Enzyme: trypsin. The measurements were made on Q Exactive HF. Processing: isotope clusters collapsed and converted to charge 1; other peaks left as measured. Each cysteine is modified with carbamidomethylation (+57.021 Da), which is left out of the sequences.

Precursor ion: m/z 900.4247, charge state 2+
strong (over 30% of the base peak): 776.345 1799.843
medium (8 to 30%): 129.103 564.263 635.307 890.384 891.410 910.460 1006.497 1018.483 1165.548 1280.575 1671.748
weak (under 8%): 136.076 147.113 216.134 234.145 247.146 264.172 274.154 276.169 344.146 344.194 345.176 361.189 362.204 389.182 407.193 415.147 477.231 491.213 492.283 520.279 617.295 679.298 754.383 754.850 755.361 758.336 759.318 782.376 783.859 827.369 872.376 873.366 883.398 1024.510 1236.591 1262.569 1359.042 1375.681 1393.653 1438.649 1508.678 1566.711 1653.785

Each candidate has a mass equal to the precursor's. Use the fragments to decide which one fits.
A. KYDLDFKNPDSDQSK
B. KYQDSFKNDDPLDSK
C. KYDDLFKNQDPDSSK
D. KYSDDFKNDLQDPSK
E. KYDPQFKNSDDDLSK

It's A: KYDLDFKNPDSDQSK.

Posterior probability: 99%
Interpreted peaks:
* 129.103 = y1-H2O+
* 136.076 = Y immonium
* 147.113 = y1+
* 216.134 = y2-H2O+
* 234.145 = y2+
* 264.172 = a2+
* 274.154 = b2-H2O+
* 276.169 = internal-FK
* 344.146 = internal-DLD
* 344.194 = y3-H2O+
* 345.176 = y3-NH3+
* 362.204 = y3+
* 389.182 = b3-H2O+
* 407.193 = b3+
* 415.147 = internal-PDSD
* 477.231 = y4+
* 491.213 = internal-DLDF
* 492.283 = a4+
* 520.279 = b4+
* 564.263 = y5+
* 617.295 = b5-H2O+
* 635.307 = b5+
* 679.298 = y6+
* 754.383 = a6+
* 754.850 = y13++
* 758.336 = y7-H2O+
* 759.318 = y7-NH3+
* 776.345 = y7+
* 782.376 = b6+
* 783.859 = b13++
* 827.369 = b14++
* 872.376 = y8-H2O+
* 873.366 = y8-NH3+
* 890.384 = y8+
* 910.460 = b7+
* 1006.497 = b8-H2O+
* 1018.483 = y9+
* 1024.510 = b8+
* 1165.548 = y10+
* 1236.591 = b10+
* 1262.569 = y11-H2O+
* 1280.575 = y11+
* 1393.653 = y12+
* 1438.649 = b12+
* 1508.678 = y13+
* 1566.711 = b13+
* 1671.748 = y14+
* 1799.843 = p+